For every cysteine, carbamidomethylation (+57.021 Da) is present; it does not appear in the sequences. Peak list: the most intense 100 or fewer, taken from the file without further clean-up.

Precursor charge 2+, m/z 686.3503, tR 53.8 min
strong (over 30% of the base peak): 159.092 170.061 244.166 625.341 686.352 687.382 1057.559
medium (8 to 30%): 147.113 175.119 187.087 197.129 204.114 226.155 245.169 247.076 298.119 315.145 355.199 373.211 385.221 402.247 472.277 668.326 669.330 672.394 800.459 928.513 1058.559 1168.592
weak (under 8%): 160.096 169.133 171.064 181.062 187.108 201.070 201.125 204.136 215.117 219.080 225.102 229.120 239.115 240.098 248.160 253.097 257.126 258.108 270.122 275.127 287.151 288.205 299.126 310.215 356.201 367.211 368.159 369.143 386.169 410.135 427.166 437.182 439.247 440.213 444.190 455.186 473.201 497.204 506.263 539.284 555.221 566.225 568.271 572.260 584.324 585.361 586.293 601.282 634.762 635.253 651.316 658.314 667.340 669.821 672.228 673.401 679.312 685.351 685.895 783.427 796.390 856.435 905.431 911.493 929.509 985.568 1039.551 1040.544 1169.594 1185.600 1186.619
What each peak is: y1 at 147.113, y2 at 244.166, y3 at 373.211, y4 at 472.277, y5 at 585.361, y6 at 672.394, y7 at 800.459, y8 at 928.513, y9 at 1057.559, b2 at 315.145, b3 at 444.190, y2-H2O at 226.155, y3-H2O at 355.199, y7-NH3 at 783.427, y8-NH3 at 911.493, y9-H2O at 1039.551, y10-NH3 at 1168.592, b2-NH3 at 298.119, b3-NH3 at 427.166, b4-NH3 at 555.221, a2 at 287.151, precursor²⁺ at 686.352, int(SI) at 201.125, int(VE) at 229.120, int(QE-H2O) at 240.098, int(QQ) at 257.126, int(QE) at 258.108, int(QEQ-H2O) at 368.159, int(QEQ) at 386.169, int(EQQS) at 473.201, imm W at 159.092, imm W M+1 at 160.096, y2 M+1 at 245.169, y3-H2O M+1 at 356.201, y6 M+1 at 673.401, y8 M+1 at 929.509, y9 M+1 at 1058.559, y10-NH3 M+1 at 1169.594
Sequences that fit:
1) WQEQQSIVEPK, 99%
PTMs: none
Molecular formula: C61H94N16O20
Monoisotopic mass: 1370.6830 Da
Error: +2.2 ppm
Bonds covered: 9 of 10
Order not shown by the fragments: W1-Q2

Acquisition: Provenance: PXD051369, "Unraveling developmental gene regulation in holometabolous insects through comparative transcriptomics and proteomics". Sample: Bombyx mori. Developmental time course of the silkworm Bombyx mori covering egg, larval, pupal and adult stages, profiled by paired proteomics and 3' RNA-seq from the same whole-animal samples. Five pooled replicates per timepoint were measured by label-free single-shot proteomics to characterise stage-specific protein dynamics and compare them with transcripts and with Drosophila melanogaster. Sample details: material: whole animal; time: pupa, day 3 post-pupation; stage: pupa. Protease used: trypsin. Fragmentation was carried out by HCD, with Orbitrap Exploris 480 as the instrument.